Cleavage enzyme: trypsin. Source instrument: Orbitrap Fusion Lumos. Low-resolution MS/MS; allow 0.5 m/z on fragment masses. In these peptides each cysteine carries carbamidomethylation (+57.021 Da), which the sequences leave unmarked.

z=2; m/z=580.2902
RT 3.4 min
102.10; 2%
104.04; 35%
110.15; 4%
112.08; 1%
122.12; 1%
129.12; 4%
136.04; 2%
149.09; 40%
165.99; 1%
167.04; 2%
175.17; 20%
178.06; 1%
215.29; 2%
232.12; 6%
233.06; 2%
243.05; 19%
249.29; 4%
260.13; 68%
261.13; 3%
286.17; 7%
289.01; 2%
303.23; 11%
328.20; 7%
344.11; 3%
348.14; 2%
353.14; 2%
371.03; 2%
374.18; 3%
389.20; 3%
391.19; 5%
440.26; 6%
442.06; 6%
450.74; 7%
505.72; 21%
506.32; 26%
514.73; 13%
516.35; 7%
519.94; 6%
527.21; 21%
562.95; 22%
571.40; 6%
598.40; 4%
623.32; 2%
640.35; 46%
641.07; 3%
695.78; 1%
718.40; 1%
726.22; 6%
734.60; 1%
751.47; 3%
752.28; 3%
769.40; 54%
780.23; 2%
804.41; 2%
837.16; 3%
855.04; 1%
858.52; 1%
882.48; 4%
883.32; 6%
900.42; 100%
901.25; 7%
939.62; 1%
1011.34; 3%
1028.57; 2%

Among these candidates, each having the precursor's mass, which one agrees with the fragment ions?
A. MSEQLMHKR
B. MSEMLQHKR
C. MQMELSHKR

Option C: MQMELSHKR. Matched b and y ions: 8 for A, 6 for B and 13 for C.

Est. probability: 0.99
Assigned peaks:
175.17 y1
303.23 y2
440.26 y3
527.21 y4
640.35 y5
769.40 y6
900.42 y7
450.74 y7^2
514.73 y8^2
260.13 b2
391.19 b3
286.17 y2-17
623.32 y5-17
751.47 y6-18
882.48 y7-18
883.32 y7-17
505.72 y8-18^2
243.05 b2-17
374.18 b3-17
232.12 a2
571.40 prec-18^2
110.15 H immonium
901.25 y7 13C